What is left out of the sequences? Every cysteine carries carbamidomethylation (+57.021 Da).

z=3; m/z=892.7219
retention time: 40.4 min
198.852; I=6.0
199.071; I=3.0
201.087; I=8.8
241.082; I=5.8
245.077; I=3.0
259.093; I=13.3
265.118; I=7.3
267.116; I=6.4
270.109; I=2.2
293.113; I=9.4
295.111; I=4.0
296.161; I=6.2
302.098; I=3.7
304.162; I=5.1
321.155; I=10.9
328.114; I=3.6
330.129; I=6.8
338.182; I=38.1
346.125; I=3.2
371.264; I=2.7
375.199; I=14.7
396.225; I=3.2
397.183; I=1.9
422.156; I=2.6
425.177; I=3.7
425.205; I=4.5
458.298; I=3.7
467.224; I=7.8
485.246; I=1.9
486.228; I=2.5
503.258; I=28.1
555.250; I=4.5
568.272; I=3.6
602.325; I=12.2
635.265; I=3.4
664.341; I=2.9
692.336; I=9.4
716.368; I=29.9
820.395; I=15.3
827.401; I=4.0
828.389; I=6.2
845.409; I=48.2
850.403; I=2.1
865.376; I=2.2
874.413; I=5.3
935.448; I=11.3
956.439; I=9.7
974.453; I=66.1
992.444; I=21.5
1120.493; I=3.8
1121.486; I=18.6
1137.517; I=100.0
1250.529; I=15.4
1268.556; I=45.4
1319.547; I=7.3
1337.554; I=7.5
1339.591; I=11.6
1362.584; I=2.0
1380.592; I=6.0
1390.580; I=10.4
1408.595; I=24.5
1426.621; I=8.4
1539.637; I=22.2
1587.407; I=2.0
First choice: ATDHPGLQGDEESAMYEENVQAER [high, 99%]
Mass error: +1.2 ppm | Matched intensity: 83% | Bonds covered: 16 of 23 | Order taken from the database: A1-H4, P5-L7, G9-D10, E23-R24
Fragment matches:
m/z 1137.517: y9
m/z 974.453: y8
m/z 845.409: y7
m/z 1268.556: y10
m/z 716.368: y6
m/z 503.258: y4
m/z 1408.595: b14
m/z 1539.637: b15
m/z 992.444: b10
m/z 1121.486: b11
m/z 1250.529: b12
m/z 820.395: b8
m/z 375.199: y3
m/z 259.093: int EE
m/z 602.325: y5
m/z 1339.591: y11
m/z 1390.580: b14-H2O
m/z 956.439: y8-H2O
m/z 692.336: b7
m/z 293.113: int YE
m/z 201.087: int AE
m/z 1426.621: y12
m/z 1337.554: b13
m/z 1319.547: b13-H2O
m/z 265.118: int YE-CO
m/z 267.116: int MY-CO
m/z 828.389: y7-NH3
m/z 241.082: int EE-H2O
m/z 304.162: y2
m/z 827.401: y7-H2O
m/z 295.111: int MY
m/z 1120.493: y9-NH3
m/z 302.098: int GDE
m/z 425.177: b4
m/z 568.272: int PGLQGD
m/z 328.114: int EES-H2O
m/z 396.225: int PGLQ
m/z 346.125: int EES
m/z 245.077: int DE
m/z 664.341: a7
m/z 422.156: int YEE
m/z 486.228: y4-NH3
m/z 270.109: b3-H2O
m/z 485.246: y4-H2O
m/z 397.183: a4

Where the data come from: Source organism: Schistosoma mansoni. Sample details: material: esophageal fragment; time: adult, 45 days after mouse infection. The proteins had been digested by trypsin.